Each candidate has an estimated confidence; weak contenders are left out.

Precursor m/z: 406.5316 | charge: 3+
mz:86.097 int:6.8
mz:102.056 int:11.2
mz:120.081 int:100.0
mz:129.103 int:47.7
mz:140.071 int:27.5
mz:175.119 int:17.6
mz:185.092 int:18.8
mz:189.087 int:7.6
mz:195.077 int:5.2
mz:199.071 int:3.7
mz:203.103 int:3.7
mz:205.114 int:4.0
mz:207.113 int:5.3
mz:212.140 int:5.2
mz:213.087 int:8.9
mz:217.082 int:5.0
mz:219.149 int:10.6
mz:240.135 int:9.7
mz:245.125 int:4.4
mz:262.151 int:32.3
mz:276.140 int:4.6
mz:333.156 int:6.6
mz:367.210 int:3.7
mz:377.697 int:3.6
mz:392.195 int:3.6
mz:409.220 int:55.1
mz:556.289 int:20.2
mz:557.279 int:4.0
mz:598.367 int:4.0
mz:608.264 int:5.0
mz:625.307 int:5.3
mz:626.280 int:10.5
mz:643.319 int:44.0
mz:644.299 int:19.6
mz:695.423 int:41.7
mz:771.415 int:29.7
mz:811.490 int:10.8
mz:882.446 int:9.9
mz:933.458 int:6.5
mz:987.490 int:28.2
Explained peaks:
- 175.12: y1
- 262.15: y2
- 409.22: y3
- 205.11: y3++
- 556.29: y4
- 643.32: y5
- 771.42: y6
- 987.49: y8
- 245.13: y2-NH3
- 392.20: y3-NH3
- 625.31: y5-H2O
- 377.70: y6-NH3++
- 882.45: y7-H2O
- 213.09: b2-H2O
- 102.06: a1
- 203.10: a2
- 189.09: internal TS
- 199.07: internal SE-H2O
- 217.08: internal SE
- 120.08: immonium F
Ranking:
#1 ETSEKSFFSR 99%
Elemental formula: C53H80N14O19
Mass error: +0.5 ppm
Share of listed intensity explained: 61%
Backbone bonds with an ion: 7 of 9
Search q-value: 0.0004
Protein match: CDK5 regulatory subunit-associated protein 2 (CDK5RAP2, Q96SN8)
Species: Homo sapiens
Observed mass: 1216.573 Da
Stretches of unproven order: E1-T2, S3-E4

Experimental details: Origin (species): Homo sapiens. The sample: extract: MHC class I immunoprecipitated peptides. Was there a digestion step? No, the peptides were measured without protease treatment. Tandem mass spectra were obtained on orbitrap.